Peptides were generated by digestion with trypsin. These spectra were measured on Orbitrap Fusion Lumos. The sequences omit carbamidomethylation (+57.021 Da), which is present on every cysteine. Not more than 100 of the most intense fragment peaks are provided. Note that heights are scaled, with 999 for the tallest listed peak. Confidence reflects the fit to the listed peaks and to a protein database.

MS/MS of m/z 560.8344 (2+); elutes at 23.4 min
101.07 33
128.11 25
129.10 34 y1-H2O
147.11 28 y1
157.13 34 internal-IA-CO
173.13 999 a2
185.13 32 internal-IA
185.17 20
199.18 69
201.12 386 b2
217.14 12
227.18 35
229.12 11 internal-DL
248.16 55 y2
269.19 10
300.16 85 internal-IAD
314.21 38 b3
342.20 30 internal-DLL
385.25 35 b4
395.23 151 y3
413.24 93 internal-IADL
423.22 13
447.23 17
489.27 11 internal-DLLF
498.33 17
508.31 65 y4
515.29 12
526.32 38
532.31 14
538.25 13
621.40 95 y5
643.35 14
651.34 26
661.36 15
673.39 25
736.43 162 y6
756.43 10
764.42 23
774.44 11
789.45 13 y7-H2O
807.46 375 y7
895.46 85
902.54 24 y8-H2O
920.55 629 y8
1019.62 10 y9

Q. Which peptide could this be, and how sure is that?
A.
1. TVIADLLFTK [0.99]
Another precursor seems to contribute: LIMILDFEK, 2+, precursor 561.32. Ions: b2 = 227.18 | y3 = 423.22 | y4 = 538.25 | y5 = 651.34 | y6 = 764.42 | y7 = 895.46